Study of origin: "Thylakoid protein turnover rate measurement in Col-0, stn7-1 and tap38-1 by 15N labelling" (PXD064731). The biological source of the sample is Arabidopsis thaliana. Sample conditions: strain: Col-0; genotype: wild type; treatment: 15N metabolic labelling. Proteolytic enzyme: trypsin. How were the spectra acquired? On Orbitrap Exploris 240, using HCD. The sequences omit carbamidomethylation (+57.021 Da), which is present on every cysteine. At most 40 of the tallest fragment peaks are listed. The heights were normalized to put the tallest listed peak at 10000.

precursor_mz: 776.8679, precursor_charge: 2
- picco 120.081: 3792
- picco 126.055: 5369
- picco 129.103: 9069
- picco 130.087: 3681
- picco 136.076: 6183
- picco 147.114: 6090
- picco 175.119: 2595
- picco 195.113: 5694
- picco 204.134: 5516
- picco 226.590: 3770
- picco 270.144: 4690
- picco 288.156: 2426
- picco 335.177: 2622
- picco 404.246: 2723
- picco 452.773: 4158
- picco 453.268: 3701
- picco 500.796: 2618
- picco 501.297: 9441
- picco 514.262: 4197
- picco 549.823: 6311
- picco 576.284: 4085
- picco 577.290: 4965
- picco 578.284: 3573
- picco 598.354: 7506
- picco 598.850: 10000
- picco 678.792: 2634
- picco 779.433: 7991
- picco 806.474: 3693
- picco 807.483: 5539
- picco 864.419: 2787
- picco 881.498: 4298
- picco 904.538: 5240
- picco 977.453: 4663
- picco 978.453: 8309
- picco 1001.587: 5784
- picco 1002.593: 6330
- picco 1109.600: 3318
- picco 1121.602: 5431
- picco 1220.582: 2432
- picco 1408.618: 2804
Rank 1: RLQ(deam)DWYNPGSMGK
Confidence: 85%
Competing matches: none close
Modified residues: deamidation on Q3; Molecular formula: C68H101N19O21S; Calculated monoisotopic mass: 1551.7140 Da; Explained intensity: 24%; Cleavages seen: 5 of 12; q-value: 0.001; From protein: Photosystem I chlorophyll a/b-binding protein 3-1, chloroplastic (LHCA3, Q9SY97); Location: 170-182; Neutral mass: 1551.721 Da
Fragment assignments: 129.10 = y1-18 | 130.09 = y1-17 | 136.08 = imm(Y) | 147.11 = y1 | 204.13 = y2 | 335.18 = y3 | 514.26 = b4 | 576.28 = y6 | 977.45 = b7